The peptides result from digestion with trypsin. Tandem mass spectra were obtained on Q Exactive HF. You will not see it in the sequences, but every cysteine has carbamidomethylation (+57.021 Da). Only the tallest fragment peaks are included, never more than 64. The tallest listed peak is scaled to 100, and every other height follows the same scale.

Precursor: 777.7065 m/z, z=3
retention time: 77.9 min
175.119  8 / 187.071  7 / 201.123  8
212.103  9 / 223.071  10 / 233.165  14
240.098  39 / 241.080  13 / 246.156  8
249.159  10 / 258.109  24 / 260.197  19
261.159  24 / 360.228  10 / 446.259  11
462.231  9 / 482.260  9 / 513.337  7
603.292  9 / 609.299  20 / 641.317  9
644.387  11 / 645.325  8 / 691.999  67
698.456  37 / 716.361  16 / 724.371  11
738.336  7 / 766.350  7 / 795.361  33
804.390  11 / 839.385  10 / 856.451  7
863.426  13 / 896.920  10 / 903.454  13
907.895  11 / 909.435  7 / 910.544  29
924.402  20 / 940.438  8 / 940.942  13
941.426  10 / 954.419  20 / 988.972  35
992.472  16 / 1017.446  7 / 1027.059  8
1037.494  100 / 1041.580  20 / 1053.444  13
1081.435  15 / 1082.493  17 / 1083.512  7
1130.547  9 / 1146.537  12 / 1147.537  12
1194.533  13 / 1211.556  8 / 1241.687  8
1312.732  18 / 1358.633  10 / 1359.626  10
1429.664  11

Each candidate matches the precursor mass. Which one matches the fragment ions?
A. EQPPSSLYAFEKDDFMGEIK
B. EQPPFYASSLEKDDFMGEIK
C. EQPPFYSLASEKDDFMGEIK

EQPPSSLYAFEKDDFMGEIK, option A. Tally of matched b and y ions: 13 for A, 10 for B and 10 for C.

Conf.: fairly high
Marked peaks:
260.197: y2
446.259: y4
724.371: y6
839.385: y7
954.419: y8
1211.556: y10
1358.633: y11
1429.664: y12
896.920: y15^2
940.438: y16^2
988.972: y17^2
1037.494: y18^2
691.999: y18^3
258.109: b2
1194.533: y10-17
240.098: b2-18
241.080: b2-17
738.336: b13-17^2
795.361: b14-18^2
482.260: internal-PPSSL
645.325: internal-PPSSLY
940.942: y16^2+i
1359.626: y11+i